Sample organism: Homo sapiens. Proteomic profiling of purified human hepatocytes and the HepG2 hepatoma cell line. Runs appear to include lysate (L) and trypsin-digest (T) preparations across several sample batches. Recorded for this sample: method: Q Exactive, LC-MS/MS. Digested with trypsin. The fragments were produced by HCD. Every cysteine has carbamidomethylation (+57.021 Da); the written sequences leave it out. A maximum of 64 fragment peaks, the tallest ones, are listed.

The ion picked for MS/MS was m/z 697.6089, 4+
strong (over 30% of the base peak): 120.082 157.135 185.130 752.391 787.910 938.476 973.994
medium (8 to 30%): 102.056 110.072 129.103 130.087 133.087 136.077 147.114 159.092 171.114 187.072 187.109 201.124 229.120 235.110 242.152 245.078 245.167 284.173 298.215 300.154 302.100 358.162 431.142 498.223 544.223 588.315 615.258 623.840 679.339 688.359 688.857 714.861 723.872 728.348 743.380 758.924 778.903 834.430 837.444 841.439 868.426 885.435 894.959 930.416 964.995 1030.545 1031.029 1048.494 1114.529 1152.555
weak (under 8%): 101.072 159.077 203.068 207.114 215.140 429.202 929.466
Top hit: ALIN[Deamidated]ADELASDVAGAEALLDRHQEHK
How sure: 99%
PTMs: deamidation on N4
Calculated mass: 2786.3835 Da
From protein: Spectrin alpha chain, non-erythrocytic 1 (SPTAN1, Q13813)
Precursor neutral mass: 2786.406 Da
Interpreted peaks: 147.11 -> y1 | 284.17 -> y2 | 207.11 -> y3(2+) | 834.43 -> y6 | 588.32 -> y9(2+) | 623.84 -> y10(2+) | 688.36 -> y11(2+) | 723.87 -> y12(2+) | 752.39 -> y13(2+) | 787.91 -> y14(2+) | 837.44 -> y15(2+) | 894.96 -> y16(2+) | 938.48 -> y17(2+) | 973.99 -> y18(2+) | 1030.55 -> y19(2+) | 1152.56 -> y21(2+) | 868.43 -> y24(3+) | 185.13 -> b2 | 298.22 -> b3 | 728.35 -> b7 | 841.44 -> b8 | 1114.53 -> b11 | 129.10 -> y1-18 | 130.09 -> y1-17 | 743.38 -> y13-18(2+) | 778.90 -> y14-18(2+) | 929.47 -> y17-18(2+) | 965.00 -> y18-18(2+) | 157.14 -> a2 | 159.08 -> internal AS | 171.11 -> internal VA | 187.07 -> internal N[Deamidated]A | 201.12 -> internal IN[Deamidated]-28 | 203.07 -> internal SD | 229.12 -> internal IN[Deamidated] | 245.08 -> internal DE | 302.10 -> internal N[Deamidated]AD | 358.16 -> internal DEL | 429.20 -> internal ADEL | 431.14 -> internal N[Deamidated]ADE | 101.07 -> immonium Q | 102.06 -> immonium E | 110.07 -> immonium H | 688.86 -> y11(2+) 13C